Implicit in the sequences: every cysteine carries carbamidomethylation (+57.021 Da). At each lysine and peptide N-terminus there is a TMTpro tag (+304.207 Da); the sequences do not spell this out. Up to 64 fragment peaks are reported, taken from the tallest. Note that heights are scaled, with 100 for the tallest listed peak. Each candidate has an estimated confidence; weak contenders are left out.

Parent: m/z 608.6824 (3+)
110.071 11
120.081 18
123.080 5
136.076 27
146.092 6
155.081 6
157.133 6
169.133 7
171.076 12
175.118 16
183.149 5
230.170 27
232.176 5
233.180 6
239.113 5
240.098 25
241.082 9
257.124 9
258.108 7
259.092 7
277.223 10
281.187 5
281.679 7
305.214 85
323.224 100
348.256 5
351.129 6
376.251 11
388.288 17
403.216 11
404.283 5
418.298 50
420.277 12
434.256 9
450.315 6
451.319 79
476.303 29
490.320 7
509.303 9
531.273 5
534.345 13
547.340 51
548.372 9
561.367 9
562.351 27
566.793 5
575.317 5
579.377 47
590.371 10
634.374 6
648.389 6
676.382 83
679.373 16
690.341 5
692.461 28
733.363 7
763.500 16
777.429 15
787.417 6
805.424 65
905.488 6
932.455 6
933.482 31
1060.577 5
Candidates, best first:
1) LEEEQQALQK, 0.99
Precursor mass error: -1.8 ppm; Matched intensity: 57%; Backbone bonds with an ion: 9 of 9; Precursor neutral mass: 1823.025 Da; Termini: one end was not made by the enzyme; Order taken from the database: none
Annotated peaks: {"240.10": "int. EQ-H2O", "241.08": "int. EE-H2O", "257.12": "int. QQ", "258.11": "int. EQ", "259.09": "int. EE", "281.68": "y(2)-NH3++", "305.21": "whole tag", "418.30": "b(1)", "451.32": "y(1)", "547.34": "b(2)", "561.37": "y(2)-H2O", "562.35": "y(2)-NH3", "579.38": "y(2)", "648.39": "a(3)", "676.38": "b(3)", "692.46": "y(3)", "763.50": "y(4)", "777.43": "a(4)", "787.42": "b(4)-H2O", "805.42": "b(4)", "905.49": "a(5)", "933.48": "b(5)"}

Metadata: Sample species: Homo sapiens. Protein cleavage by trypsin. The peptide ions were fragmented by HCD; the mass spectrometer was Orbitrap Exploris 480.